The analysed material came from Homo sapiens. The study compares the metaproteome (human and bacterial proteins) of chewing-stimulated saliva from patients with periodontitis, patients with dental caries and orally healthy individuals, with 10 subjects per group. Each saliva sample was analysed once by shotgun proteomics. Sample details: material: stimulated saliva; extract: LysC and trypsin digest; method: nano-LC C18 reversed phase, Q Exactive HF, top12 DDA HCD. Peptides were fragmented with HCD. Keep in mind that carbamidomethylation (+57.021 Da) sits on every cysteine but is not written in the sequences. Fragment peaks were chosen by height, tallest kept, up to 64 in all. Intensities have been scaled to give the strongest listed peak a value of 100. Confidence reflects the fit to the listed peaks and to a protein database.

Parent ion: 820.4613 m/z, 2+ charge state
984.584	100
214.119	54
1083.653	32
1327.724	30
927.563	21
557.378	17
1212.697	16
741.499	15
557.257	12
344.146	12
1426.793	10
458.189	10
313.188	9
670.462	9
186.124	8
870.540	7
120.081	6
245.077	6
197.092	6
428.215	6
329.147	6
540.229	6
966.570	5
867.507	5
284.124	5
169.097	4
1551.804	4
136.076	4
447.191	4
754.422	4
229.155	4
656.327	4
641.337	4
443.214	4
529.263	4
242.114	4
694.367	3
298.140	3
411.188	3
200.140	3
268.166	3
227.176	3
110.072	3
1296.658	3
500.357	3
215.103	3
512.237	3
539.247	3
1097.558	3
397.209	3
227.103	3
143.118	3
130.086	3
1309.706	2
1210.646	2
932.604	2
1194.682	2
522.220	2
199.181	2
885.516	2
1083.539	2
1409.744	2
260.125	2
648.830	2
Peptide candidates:
  VNVDEVGGEALGRLLV (prob. 90%)
Mods: none
Molecular formula: C71H122N20O24
Precursor error: +8.5 ppm
Intensity explained: 83%
Cleavages seen: 13 of 15
Source protein: Hemoglobin subunit beta (HBB, P68871)
Precursor neutral mass: 1638.908 Da
Order taken from the database: V1-N2, L15-V16
Ion assignments:
984.584	100 y10
214.119	54 b2
1083.653	32 y11
1327.724	30 y13
927.563	21 y9
557.378	17 y5
1212.697	16 y12
741.499	15 y7
557.257	12 b5
344.146	12 VDE internal
1426.793	10 y14
458.189	10 NVDE internal
313.188	9 b3
670.462	9 y6
186.124	8 a2
870.540	7 y8
120.081	6 ?
245.077	6 DE internal
197.092	6 b2-NH3
428.215	6 b4
329.147	6 NVD internal
540.229	6 b5-NH3
966.570	5 y10-H2O
867.507	5 ?
284.124	5 ?
169.097	4 ?
1551.804	4 ?
136.076	4 ?
447.191	4 ?
754.422	4 ?
229.155	4 ?
656.327	4 b6
641.337	4 ?
443.214	4 VDEV internal
529.263	4 a5
242.114	4 ?
694.367	3 ?
298.140	3 ?
411.188	3 b4-NH3
200.140	3 ?
268.166	3 ?
227.176	3 LL internal
110.072	3 ?
1296.658	3 b13
500.357	3 y4
215.103	3 VD internal
512.237	3 ?
539.247	3 b5-H2O
1097.558	3 ?
397.209	3 ?
227.103	3 ?
143.118	3 ?
130.086	3 ?
1309.706	2 y13-H2O
1210.646	2 ?
932.604	2 ?
1194.682	2 y12-H2O
522.220	2 ?
199.181	2 LL-CO internal
885.516	2 ?
1083.539	2 b11
1409.744	2 b14
260.125	2 ?
648.830	2 b13^2+